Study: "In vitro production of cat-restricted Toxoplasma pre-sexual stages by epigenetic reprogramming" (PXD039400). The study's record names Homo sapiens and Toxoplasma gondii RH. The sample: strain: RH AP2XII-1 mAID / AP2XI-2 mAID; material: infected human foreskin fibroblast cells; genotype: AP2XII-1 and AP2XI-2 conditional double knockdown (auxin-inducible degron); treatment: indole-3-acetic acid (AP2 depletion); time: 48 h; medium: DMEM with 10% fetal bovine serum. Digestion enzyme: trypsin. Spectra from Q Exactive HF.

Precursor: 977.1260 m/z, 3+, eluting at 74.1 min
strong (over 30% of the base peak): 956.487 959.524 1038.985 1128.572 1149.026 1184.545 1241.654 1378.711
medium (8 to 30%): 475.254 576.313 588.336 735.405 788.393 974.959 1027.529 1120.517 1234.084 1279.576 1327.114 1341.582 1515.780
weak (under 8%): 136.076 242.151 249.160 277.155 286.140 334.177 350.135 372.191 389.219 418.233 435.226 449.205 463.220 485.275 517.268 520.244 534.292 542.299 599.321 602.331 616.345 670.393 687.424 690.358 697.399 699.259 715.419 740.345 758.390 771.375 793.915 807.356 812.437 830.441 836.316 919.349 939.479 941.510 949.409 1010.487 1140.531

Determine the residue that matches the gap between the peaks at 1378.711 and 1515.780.
A difference of 137.069 is observed; it matches histidine (H), residue mass 137.059.

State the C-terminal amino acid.
R = arginine.

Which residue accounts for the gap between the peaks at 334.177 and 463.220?
Subtraction gives 129.043, which matches the residue mass of glutamate (E) (129.043).

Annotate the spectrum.
1149.026 y23++
956.487 y10+
1184.545 y24++
1128.572 y12+
1038.985 y21++
1241.654 y13+
1378.711 y14+
1234.084 y25++
1120.517 y22++
1027.529 y11+
576.313 y6+
974.959 y19++
788.393 y8+
1327.114 y27++
1515.780 y15+
1010.487 y20++
350.135 YGE internal
249.160 a2+
463.220 b4+
793.915 y16++
449.205 YGEV internal
758.390 y15++
334.177 b3+
277.155 b2+
286.140 GEV internal
435.226 a4+
690.358 b7+
771.375 y8-NH3+
136.076 imm(Y)

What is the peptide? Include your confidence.
1) IYGEVAGYGASC(cam)DAHHITAPAPDGSGLSR, probability 0.99

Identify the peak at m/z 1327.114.
m/z 1327.114, ion y27++, the last 27 residues (GEVAGYGASCDAHHITAPAPDGSGLSR), charge 2+.

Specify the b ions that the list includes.
b2, b3, b4 and b7.

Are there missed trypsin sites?
No.

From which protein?
Nodulation protein E (BN1205_014190, A0A0F7UNF6, Toxoplasma gondii), residues 385 to 413.